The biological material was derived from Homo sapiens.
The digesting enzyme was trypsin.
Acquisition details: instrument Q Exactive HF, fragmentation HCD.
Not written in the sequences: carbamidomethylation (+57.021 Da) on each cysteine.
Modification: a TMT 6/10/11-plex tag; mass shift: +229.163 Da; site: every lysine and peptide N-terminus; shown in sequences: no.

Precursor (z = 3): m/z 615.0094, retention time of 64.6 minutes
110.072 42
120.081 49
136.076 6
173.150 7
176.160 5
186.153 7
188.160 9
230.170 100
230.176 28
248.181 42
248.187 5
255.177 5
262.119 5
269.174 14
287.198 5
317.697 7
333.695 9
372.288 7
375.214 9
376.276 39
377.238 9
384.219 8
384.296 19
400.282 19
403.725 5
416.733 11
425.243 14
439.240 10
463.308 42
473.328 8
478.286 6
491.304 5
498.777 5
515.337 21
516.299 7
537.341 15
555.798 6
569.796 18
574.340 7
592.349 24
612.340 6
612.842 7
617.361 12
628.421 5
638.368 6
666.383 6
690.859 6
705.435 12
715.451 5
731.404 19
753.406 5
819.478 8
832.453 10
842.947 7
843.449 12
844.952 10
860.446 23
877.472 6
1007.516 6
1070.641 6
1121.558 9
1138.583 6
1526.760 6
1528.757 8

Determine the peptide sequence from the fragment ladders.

Taking the precursor at m/z 615.0094 with its charge of 3+, we get a neutral mass of 1842.006 Da.

y series, C-terminal residue first, counted from water plus a proton (19.018):
y1 376.276: +357.258 = K(+229.16)
y2 463.308: +87.032 = S
y3 592.349: +129.041 = E
y4 705.435: +113.086 = L/I
y5 819.478: +114.043 = N
What is left from the last y ion to MH+: 1023.54 = an unassigned stretch

b series, N-terminal end first, starting from the mass of a proton (1.007):
b1 377.238: +376.231 = F with the terminal +229.16
b2 478.286: +101.048 = T
b 877.472: +399.186 = an unassigned stretch
b 1138.583: +261.111 = a mass that would fit F + N

From b 877.472, y 819.478 and the neutral mass: 147.07 = F

These steps get as far as FT(399.186 Da)FNLESK, leaving the gaps open. Read L as L or I.

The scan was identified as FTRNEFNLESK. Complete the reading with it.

RNE accounts for the 399.186 gap (calc. 399.187).
The peptide's calculated mass is 1842.004 Da.

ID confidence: 99%
Matched peaks: F immonium = 120.081, tag ion = 230.170, b3^2 = 317.697, y1 = 376.276, b1 = 377.238, b5^2 = 439.240, y2 = 463.308, b2 = 478.286, b7^2 = 569.796, y3-H2O = 574.340, y3 = 592.349, b3-NH3 = 617.361, b9^2 = 690.859, y4 = 705.435, b4-NH3 = 731.404, y5 = 819.478, b5-NH3 = 860.446, b5 = 877.472, b6-NH3 = 1007.516, b7-NH3 = 1121.558, b7 = 1138.583